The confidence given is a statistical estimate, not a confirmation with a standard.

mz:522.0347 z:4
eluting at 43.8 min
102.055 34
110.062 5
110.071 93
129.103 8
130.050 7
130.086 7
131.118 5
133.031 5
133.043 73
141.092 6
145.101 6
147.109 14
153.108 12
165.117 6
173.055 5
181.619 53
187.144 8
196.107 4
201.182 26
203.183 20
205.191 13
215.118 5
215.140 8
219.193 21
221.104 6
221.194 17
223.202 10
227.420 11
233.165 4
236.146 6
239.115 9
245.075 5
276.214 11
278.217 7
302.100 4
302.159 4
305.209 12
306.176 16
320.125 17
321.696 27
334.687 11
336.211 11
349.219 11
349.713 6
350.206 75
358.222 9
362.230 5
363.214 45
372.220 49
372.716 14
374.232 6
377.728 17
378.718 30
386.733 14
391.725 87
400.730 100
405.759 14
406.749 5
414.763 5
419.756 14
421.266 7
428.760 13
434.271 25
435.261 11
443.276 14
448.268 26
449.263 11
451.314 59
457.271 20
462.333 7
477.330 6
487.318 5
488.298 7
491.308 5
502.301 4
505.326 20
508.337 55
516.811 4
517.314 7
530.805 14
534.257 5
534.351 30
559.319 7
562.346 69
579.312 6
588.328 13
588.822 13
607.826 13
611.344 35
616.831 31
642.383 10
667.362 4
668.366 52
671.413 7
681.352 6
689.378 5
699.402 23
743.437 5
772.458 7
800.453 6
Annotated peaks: 451.314 (y1) | 611.344 (y2) | 306.176 (y2++) | 505.326 (b2) | 699.402 (b3) | 350.206 (b3++) | 800.453 (b4) | 400.730 (b4++) | 457.271 (b5++) | 530.805 (b6++) | 559.319 (b7++) | 616.831 (b8++) | 681.352 (b9++) | 487.318 (b2-H2O) | 391.725 (b4-H2O++) | 448.268 (b5-H2O++) | 607.826 (b8-H2O++) | 477.330 (a2) | 671.413 (a3) | 772.458 (a4) | 320.125 (internal-FGD) | 102.055 (immonium E) | 110.071 (immonium H) | 133.043 (immonium C(cam)) | 305.209 (whole tag)
Possible sequences: {"[iTRAQ8plex]-SLH[Carbamidomethyl]TLFGDELC[Carbamidomethyl]K[iTRAQ8plex]": "more likely than not, 65%", "[iTRAQ8plex]-SLHTLFGD[Carbamidomethyl]ELC[Carbamidomethyl]K[iTRAQ8plex]": "less likely, 5%"}

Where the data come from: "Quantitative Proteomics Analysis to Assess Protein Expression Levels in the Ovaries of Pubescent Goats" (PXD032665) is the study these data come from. Species of origin: Capra hircus. Conditions of this sample: strain: Anhui white goat; material: ovary; itraq mix: prepubertal and pubertal ovaries. The proteins underwent trypsin digestion. Spectra were acquired on Q Exactive HF.